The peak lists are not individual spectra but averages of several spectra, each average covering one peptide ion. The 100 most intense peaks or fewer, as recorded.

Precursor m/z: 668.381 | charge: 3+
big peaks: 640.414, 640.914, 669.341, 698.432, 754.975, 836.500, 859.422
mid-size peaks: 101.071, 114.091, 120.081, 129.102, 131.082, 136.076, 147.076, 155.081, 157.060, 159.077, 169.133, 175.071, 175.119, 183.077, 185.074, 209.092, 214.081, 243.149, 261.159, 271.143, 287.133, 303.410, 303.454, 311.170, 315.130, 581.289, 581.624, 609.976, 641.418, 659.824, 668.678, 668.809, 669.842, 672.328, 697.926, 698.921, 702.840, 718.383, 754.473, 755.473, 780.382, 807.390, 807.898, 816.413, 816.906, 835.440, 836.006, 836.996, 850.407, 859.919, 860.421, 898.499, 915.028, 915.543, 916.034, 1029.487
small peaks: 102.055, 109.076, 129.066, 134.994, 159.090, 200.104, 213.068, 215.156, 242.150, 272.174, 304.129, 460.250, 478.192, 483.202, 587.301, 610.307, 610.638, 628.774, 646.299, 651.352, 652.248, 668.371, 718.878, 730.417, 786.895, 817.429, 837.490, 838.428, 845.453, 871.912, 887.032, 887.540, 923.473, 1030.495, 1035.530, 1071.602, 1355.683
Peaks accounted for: y1 at 175.119 | y11²⁺ at 640.414 | y12²⁺ at 697.926 | y13²⁺ at 754.473 | y14²⁺ at 836.006 | b2 at 175.071 | b17²⁺ at 915.028 | b2-H2O at 157.060 | b3-H2O at 214.081 | b4-H2O at 315.130 | b5-H2O at 478.192 | a2 at 147.076 | E immonium at 102.055 | Y immonium at 136.076 | y11²⁺ iso1 at 640.914 | y11²⁺ iso2 at 641.418 | y12²⁺ iso1 at 698.432 | y12²⁺ iso2 at 698.921 | y13²⁺ iso1 at 754.975 | y13²⁺ iso2 at 755.473 | y14²⁺ iso1 at 836.500 | y14²⁺ iso2 at 836.996 | y14²⁺ iso3 at 837.490
Possible sequences:
  SSGTYLDPALVKRIEVVR, 90%
Modifications: none
Formula: C89H151N25O27
Theoretical neutral mass: 2002.1211 Da
Intensity explained: 39%
Order not fixed by the main ion series: G3-T4, P8-V17

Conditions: Sample source (organism): Escherichia coli. Ion dissociation was performed by HCD.